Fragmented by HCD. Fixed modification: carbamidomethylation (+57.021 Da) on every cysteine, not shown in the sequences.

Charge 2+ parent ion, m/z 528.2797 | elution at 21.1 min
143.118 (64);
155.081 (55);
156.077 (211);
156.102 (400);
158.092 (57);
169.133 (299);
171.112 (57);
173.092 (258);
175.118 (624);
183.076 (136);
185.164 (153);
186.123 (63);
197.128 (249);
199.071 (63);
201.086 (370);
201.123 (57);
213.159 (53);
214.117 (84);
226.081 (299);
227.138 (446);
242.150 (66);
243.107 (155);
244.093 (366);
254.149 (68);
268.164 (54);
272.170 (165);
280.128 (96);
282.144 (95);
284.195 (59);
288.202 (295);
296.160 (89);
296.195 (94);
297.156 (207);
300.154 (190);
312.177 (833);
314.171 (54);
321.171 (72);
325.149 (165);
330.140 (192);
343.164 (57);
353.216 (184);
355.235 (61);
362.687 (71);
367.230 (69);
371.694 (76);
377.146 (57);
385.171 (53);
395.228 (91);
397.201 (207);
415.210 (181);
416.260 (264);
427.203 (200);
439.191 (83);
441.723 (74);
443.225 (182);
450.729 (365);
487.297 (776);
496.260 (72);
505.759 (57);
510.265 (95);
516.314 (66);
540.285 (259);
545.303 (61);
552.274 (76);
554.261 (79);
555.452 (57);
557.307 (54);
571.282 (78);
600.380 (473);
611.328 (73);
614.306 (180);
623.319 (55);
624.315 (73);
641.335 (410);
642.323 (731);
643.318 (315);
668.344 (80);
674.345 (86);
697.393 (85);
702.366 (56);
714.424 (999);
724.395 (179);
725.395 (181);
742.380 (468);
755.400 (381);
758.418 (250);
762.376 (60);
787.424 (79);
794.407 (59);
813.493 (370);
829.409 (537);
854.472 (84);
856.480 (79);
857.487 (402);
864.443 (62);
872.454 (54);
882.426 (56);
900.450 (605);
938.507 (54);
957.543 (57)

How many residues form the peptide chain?
9 residues long.

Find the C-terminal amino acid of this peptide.
R (arginine).

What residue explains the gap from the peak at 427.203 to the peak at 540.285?
The gap equals 113.082 and corresponds to leucine or isoleucine (L/I), which has a residue mass of 113.084.

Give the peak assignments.
b1 = 156.10, y1-NH3 = 158.09, y1 = 175.12, b2 = 227.14, b3-H2O = 296.16, y2 = 312.18, b3 = 314.17, y5 2+ = 321.17, y6-H2O 2+ = 362.69, y6 2+ = 371.69, y7 2+ = 415.21, y3 = 427.20, y8-H2O 2+ = 441.72, y8 2+ = 450.73, y4 = 540.29, y5-H2O = 623.32, y5 = 641.34, y6 = 742.38, y7 = 829.41, y8 = 900.45

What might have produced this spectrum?
#1 [Acetyl]-IASTTLDHR 99%

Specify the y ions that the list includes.
y1, y2, y3, y4, y5, y6, y7 and y8.

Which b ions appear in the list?
b1, b2 and b3.

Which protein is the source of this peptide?
Transportin-3 (TNPO3, Q9Y5L0), residues 781 to 789.

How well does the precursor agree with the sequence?
Against the calculated m/z of 528.2776, the error is +3.9 ppm.